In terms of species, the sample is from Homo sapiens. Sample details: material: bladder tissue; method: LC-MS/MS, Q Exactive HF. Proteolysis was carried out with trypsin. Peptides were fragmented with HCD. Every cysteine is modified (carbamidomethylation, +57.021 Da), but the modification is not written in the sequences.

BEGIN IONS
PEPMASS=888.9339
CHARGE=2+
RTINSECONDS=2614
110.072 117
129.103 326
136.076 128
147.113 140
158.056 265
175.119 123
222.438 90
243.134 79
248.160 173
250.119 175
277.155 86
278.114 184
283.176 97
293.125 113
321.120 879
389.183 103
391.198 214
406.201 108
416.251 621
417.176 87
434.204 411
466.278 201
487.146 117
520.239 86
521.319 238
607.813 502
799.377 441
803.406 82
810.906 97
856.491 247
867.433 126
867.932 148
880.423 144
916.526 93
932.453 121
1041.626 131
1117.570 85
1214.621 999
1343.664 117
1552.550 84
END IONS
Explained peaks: [(147.113, "y(1)"), (248.160, "y(2)"), (416.251, "y(4)"), (803.406, "y(7)"), (932.453, "y(8)"), (1117.570, "y(10)"), (1214.621, "y(11)"), (607.813, "y(11)++"), (1343.664, "y(12)"), (158.056, "b(1)"), (321.120, "b(2)"), (434.204, "b(3)"), (129.103, "y(1)-H2O"), (417.176, "b(3)-NH3"), (293.125, "a(2)"), (880.423, "precursor-NH3++"), (243.134, "internal LE"), (277.155, "internal YL"), (283.176, "internal PGK"), (406.201, "internal YLE"), (136.076, "immonium Y")]
Match: [Carbamyl]-NYLEPGKECVQPATK
Confidence: 0.99
Alternative assignments: none
PTMs: carbamylation on the N-terminus; Source protein: Sarcoplasmic/endoplasmic reticulum calcium ATPase 2 (ATP2A2, P16615); Species: Homo sapiens; Precursor neutral mass: 1775.853 Da